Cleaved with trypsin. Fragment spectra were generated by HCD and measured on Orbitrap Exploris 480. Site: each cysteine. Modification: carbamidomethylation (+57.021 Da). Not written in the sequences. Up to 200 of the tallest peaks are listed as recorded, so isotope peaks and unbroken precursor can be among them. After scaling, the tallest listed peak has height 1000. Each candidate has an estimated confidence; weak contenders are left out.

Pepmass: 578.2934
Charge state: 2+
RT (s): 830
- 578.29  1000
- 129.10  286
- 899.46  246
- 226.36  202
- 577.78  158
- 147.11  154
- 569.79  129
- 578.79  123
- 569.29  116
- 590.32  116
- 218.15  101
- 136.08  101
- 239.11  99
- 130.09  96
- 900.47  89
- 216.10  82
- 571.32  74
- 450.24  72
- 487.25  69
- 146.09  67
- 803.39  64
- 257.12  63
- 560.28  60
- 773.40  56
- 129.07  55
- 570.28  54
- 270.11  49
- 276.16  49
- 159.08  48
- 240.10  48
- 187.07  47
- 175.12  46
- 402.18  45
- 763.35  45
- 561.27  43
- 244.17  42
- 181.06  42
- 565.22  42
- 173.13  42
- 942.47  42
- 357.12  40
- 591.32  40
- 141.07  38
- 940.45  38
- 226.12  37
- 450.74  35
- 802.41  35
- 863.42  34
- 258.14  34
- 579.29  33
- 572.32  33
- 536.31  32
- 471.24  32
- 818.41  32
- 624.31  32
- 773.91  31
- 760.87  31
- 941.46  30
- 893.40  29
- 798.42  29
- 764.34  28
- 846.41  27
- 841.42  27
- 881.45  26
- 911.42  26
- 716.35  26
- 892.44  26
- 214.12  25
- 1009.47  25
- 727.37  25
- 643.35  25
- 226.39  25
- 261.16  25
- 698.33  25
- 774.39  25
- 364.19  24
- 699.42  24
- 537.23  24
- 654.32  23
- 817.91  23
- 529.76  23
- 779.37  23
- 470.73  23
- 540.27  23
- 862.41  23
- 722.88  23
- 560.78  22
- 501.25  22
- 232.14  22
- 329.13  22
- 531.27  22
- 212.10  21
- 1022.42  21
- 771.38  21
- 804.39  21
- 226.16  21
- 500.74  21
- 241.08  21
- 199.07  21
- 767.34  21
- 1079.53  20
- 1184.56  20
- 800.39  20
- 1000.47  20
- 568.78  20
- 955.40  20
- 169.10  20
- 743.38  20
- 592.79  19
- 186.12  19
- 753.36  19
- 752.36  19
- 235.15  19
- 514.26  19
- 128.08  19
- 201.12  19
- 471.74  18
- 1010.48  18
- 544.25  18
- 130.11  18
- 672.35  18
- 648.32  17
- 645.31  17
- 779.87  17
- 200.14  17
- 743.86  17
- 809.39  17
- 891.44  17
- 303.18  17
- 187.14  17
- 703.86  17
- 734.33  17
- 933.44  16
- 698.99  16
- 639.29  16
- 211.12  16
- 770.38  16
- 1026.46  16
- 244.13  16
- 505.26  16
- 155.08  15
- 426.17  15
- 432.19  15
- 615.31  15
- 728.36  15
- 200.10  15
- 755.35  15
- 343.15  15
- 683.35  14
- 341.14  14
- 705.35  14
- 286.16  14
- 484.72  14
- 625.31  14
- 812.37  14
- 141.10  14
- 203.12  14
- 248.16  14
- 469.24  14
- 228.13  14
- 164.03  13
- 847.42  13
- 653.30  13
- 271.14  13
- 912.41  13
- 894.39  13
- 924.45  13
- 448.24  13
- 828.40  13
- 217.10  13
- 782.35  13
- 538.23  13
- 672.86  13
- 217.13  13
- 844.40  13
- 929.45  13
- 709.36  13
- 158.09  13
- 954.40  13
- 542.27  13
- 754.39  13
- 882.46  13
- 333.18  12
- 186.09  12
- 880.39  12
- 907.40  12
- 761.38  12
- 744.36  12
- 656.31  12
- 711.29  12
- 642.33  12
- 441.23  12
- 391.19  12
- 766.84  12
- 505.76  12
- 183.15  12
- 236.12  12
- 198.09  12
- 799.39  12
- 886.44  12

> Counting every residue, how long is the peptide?
Its length is 9 residues.

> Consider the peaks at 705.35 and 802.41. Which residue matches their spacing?
Subtraction gives 97.06, which matches the residue mass of proline (P) (97.05).

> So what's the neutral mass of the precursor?
From (m/z − 1.00728) × 2 we get 1154.572 Da.

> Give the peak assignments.
129.10 = y1-H2O, 130.09 = y1-NH3, 130.11 = y1-H2O isotope, 147.11 = y1, 239.11 = b2-H2O, 240.10 = b2-NH3, 257.12 = b2, 258.14 = y2-H2O, 276.16 = y2, 441.23 = y7-H2O++, 450.24 = y7++, 450.74 = y7++ isotope, 505.26 = y8-H2O++, 505.76 = y8-H2O++ isotope, 514.26 = y8++, 569.29 = p-H2O++, 569.79 = p-NH3++, 624.31 = internal PPWKD, 625.31 = internal PPWKD isotope, 705.35 = y5, 753.36 = internal PPWKDE, 802.41 = y6, 881.45 = y7-H2O, 899.46 = y7, 900.47 = y7 isotope, 1009.47 = b8, 1010.48 = b8 isotope

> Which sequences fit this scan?
QQPPWKDEK (90%)

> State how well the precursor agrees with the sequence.
By calculation the m/z is 578.2933, which means an error of +0.2 ppm.

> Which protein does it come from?
CREB-regulated transcription coactivator 3 (CRTC3, Q6UUV7), residues 139 to 147.

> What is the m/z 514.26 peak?
m/z 514.26 is y8++: the last 8 residues (QPPWKDEK), charge 2+.

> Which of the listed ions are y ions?
y1, y2, y5, y6, y7 and y8.